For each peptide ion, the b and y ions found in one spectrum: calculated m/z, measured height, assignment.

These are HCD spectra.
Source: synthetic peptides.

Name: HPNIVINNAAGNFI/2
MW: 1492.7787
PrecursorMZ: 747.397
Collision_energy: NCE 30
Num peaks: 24
132.102 30 y_1+
235.119 380 b_2+
279.170 679 y_2+
349.162 50 b_3+
393.213 30 y_3+
394.724 60 b_7++
450.235 20 y_4+
451.746 789 b_8++
462.246 140 b_4+
487.264 999 b_9++
521.272 50 y_5+
522.783 200 b_10++
551.294 70 b_11++
561.314 390 b_5+
608.315 20 b_12++
674.398 410 b_6+
681.849 400 b_13++
788.441 280 b_7+
902.484 290 b_8+
973.521 440 b_9+
1044.558 380 b_10+
1101.580 210 b_11+
1215.623 380 b_12+
1362.691 20 b_13+

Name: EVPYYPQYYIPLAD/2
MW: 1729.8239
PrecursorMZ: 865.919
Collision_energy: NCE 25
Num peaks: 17
134.045 30 y_1+
205.082 120 y_2+
229.118 30 b_2+
318.166 30 y_3+
326.171 10 b_3+
415.219 999 y_4+
489.234 30 b_4+
528.303 80 y_5+
652.298 100 b_5+
749.350 10 b_6+
854.429 10 y_7+
877.409 10 b_7+
1040.472 50 b_8+
1079.541 90 y_9+
1203.536 80 b_9+
1316.620 200 b_10+
1526.757 10 b_12+

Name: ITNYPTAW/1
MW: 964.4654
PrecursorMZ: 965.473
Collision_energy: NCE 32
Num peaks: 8
205.097 270 y_1+
215.139 50 b_2+
276.134 430 y_2+
329.182 390 b_3+
377.182 110 y_3+
474.235 999 y_4+
492.245 130 b_4+
637.298 160 y_5+

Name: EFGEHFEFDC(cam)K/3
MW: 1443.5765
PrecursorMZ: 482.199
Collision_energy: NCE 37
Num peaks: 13
147.113 200 y_1+
277.118 110 b_2+
307.143 999 y_2+
422.170 200 y_3+
491.708 210 y_7++
569.239 190 y_4+
584.740 60 y_9++
600.241 120 b_5+
658.274 20 y_10++
698.281 180 y_5+
747.310 40 b_6+
845.350 270 y_6+
982.409 30 y_7+

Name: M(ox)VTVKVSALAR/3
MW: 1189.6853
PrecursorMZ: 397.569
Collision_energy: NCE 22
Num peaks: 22
175.119 30 y_1+
180.124 30 y_3++
215.642 10 y_4++
246.156 100 y_2+
247.111 150 b_2+
259.158 30 y_5++
308.692 40 y_6++
337.699 20 b_6++
348.159 30 b_3+
359.240 190 y_3+
372.740 230 y_7++
381.215 20 b_7++
422.274 110 y_8++
430.277 150 y_4+
447.227 20 b_4+
472.798 999 y_9++
517.309 370 y_5+
522.332 210 y_10++
575.322 20 b_5+
616.378 140 y_6+
674.391 20 b_6+
744.473 70 y_7+

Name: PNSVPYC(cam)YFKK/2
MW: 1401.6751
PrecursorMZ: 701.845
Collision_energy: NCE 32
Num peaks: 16
147.113 50 y_1+
212.103 320 b_2+
275.208 60 y_2+
299.135 430 b_3+
398.203 90 b_4+
422.276 50 y_3+
503.247 80 y_7++
585.340 50 y_4+
653.318 20 y_10++
745.370 100 y_5+
908.433 40 y_6+
1005.486 999 y_7+
1104.555 60 y_8+
1128.482 10 b_9+
1191.587 120 y_9+
1305.630 80 y_10+

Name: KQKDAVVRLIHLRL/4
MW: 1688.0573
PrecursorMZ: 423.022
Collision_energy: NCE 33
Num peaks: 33
132.102 76 y_1+
250.645 76 b_4++
257.161 76 b_2+
269.677 304 y_4++
288.203 266 y_2+
309.191 25 b_8+++
335.698 25 b_6++
340.566 25 y_8+++
346.885 13 b_9+++
373.589 89 y_9+++
382.761 25 y_6++
385.256 25 b_3+
397.268 240 y_10+++
401.287 645 y_3+
430.266 13 b_11+++
435.610 63 y_11+++
460.811 126 y_7++
463.283 63 b_8++
478.309 240 y_12+++
500.283 38 b_4+
510.345 999 y_8++
519.825 76 b_9++
520.995 51 y_13+++
538.346 316 y_4+
559.880 481 y_9++
571.320 25 b_5+
576.367 101 b_10++
595.398 519 y_10++
644.896 51 b_11++
651.430 51 y_5+
652.912 746 y_11++
716.959 76 y_12++
764.514 38 y_6+

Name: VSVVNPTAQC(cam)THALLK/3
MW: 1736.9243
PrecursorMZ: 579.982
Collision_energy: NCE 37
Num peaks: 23
147.113 390 y_1+
187.108 909 b_2+
260.197 310 y_2+
286.176 360 b_3+
373.281 130 y_3+
385.245 30 b_4+
421.731 30 y_7++
444.318 220 y_4+
485.761 30 y_8++
499.287 30 b_5+
521.279 180 y_9++
571.803 180 y_10++
581.377 200 y_5+
620.329 999 y_11++
677.351 150 y_12++
682.425 180 y_6+
726.885 20 y_13++
842.455 400 y_7+
970.514 260 y_8+
1041.551 529 y_9+
1142.599 280 y_10+
1239.651 420 y_11+
1353.694 80 y_12+